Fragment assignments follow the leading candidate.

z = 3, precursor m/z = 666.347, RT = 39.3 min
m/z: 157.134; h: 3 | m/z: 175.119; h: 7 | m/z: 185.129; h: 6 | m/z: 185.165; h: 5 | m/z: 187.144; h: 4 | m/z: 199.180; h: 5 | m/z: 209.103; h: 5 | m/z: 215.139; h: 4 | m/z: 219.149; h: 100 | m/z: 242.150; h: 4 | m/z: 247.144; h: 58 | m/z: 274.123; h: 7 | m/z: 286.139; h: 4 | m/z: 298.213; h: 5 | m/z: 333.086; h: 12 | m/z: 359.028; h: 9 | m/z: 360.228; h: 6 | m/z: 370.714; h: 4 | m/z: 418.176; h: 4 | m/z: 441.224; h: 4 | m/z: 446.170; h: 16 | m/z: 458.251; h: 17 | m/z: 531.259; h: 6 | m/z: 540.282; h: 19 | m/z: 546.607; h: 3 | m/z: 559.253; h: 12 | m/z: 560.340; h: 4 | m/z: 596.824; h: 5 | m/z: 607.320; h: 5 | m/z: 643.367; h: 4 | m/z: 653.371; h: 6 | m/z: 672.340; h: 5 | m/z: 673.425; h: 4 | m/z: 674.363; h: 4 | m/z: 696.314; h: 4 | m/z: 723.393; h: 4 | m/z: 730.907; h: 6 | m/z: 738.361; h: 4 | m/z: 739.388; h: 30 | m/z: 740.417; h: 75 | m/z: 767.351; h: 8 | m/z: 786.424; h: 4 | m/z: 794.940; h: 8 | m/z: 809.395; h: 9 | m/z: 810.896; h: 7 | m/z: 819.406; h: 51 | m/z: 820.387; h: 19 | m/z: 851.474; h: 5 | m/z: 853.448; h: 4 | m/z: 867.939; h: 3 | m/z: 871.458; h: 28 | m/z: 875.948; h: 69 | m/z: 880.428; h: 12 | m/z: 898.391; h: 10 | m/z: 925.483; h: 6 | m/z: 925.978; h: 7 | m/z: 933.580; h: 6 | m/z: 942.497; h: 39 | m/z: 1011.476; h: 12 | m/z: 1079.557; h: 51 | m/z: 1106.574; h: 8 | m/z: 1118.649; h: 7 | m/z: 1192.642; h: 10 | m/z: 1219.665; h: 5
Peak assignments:
ion	m/z
y1	175.119
int. HA	209.103
a2	219.149
b2	247.144
int. LC(cam)	274.123
int. GDL	286.139
int. C(cam)GD	333.086
b3	360.228
y6(2+)	370.714
y3-NH3	441.224
int. LC(cam)GD	446.170
y3	458.251
y9(2+)	540.282
y14(3+)	546.607
y10(2+)	596.824
y5	643.367
y11(2+)	653.371
y6-NH3	723.393
y13(2+)	739.388
y6	740.417
y14-NH3(2+)	810.896
y14(2+)	819.406
y7	871.458
y15(2+)	875.948
y16(2+)	925.483
y16(2+) M+1	925.978
y8	942.497
y9	1079.557
y10	1192.642
Ranked matches: {"FVLC(cam)GDLIHAMPGKPWR": "near certain"}
Elemental formula: C92H141N25O21S2; Bonds covered: 13 of 16; Species: Homo sapiens; Neutral mass: 1996.019 Da

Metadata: The material is from Homo sapiens. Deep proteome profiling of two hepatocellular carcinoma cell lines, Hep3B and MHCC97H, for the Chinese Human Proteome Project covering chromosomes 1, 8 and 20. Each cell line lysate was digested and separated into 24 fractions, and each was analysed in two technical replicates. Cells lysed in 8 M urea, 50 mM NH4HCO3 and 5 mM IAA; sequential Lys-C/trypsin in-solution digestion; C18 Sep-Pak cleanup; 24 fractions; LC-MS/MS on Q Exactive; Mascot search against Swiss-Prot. Recorded for this sample: run type: fraction series; strain: Hep3B; material: cells; health: hepatocellular carcinoma; method: Q Exactive, data-dependent LC-MS/MS; fraction: fraction 20. Fragmented by HCD.